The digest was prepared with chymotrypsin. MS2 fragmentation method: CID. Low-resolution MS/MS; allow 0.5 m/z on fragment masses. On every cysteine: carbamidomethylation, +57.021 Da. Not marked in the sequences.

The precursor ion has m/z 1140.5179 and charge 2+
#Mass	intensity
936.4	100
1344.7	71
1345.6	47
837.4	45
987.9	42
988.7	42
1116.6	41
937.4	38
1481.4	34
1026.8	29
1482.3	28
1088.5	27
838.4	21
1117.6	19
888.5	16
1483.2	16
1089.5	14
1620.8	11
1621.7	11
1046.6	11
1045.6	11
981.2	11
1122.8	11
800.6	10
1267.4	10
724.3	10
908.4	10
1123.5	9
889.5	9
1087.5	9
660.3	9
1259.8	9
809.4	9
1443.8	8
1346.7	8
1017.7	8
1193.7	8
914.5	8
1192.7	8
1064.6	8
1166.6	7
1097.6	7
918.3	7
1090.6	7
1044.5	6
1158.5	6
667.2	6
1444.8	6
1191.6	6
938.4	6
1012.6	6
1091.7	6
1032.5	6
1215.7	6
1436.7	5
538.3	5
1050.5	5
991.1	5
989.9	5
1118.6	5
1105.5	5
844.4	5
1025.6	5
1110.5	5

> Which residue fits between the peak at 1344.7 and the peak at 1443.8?
The gap amounts to 99.1; the matching residue is valine (V) at residue mass 99.1.

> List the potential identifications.
[-17.0265]-QCHEEGLVPSKTSPSEACAPL
Estimated confidence: 0.99

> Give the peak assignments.
538.3 = b4, 660.3 = y6, 667.2 = b5, 724.3 = b6, 809.4 = a7, 837.4 = b7, 838.4 = b7 M+1, 844.4 = y8, 908.4 = a8, 918.3 = b8-H2O, 936.4 = b8, 937.4 = b8 M+1, 1026.8 = b19 2+, 1032.5 = y10, 1344.7 = y13, 1345.6 = y13 M+1, 1436.7 = b13, 1443.8 = y14, 1444.8 = y14 M+1, 1620.8 = b15, 1621.7 = b15 M+1

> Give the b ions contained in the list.
b4, b5, b6, b7, b8, b13, b15 and b19.

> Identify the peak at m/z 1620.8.
mz=1620.8; ion=b15; description=the first 15 residues (QCHEEGLVPSKTSPS), charge 1+